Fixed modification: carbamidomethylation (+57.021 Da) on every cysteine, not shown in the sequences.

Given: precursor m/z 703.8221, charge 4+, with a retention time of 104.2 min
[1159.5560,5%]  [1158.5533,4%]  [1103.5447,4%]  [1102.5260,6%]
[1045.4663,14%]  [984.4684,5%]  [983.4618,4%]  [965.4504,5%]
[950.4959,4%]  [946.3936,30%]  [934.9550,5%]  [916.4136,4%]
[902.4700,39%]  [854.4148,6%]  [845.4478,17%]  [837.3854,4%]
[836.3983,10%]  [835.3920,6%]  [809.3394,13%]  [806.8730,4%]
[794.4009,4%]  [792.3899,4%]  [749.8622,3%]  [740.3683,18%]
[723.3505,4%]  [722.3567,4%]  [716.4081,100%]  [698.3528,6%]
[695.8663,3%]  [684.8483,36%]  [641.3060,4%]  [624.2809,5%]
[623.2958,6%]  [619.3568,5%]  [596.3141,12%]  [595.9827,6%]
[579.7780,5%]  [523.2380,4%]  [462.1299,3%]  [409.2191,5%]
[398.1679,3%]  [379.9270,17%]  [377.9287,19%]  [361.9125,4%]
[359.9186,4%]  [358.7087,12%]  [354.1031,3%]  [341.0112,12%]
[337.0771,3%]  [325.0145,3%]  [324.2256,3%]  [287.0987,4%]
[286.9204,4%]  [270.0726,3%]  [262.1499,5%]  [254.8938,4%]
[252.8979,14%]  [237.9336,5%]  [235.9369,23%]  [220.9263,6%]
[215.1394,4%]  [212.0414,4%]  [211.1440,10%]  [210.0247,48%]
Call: QIHDFVNECGDEPIIVHCQAGMSR, 99%
Chemical formula: C117H182N36O39S3
Monoisotopic mass: 2811.2527 Da
Precursor error: +2.3 ppm
Intensity explained: 32%
Cleavages seen: 12 of 23
Order taken from the database: Q1-F5, D11-E12, P13-I14, C18-M22, S23-R24
Peak labels: y12++ = 684.8483, y8 = 946.3936, b6 = 740.3683, y9 = 1045.4663, y7 = 809.3394, b7-H2O = 836.3983, b5-H2O = 623.2958, y15++ = 835.3920, b7 = 854.4148, y10 iso1 = 1159.5560, y10++ = 579.7780, b5-NH3 = 624.2809, b8-H2O = 965.4504, y2 = 262.1499, b6-H2O = 722.3567, y9++ = 523.2380, b7-NH3 = 837.3854, b6-NH3 = 723.3505, y10 = 1158.5533, b8 = 983.4618, b5 = 641.3060, y14++ = 806.8730, ECGD internal = 462.1299, PII internal = 324.2256

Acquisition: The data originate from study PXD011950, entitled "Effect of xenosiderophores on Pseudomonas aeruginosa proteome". Species sampled: Pseudomonas aeruginosa PAO1. Experimental condition: strain: PAO1; material: cell lysate; medium: iron-starvation medium. The peptides come from proteins digested with trypsin. Acquired on Q Exactive.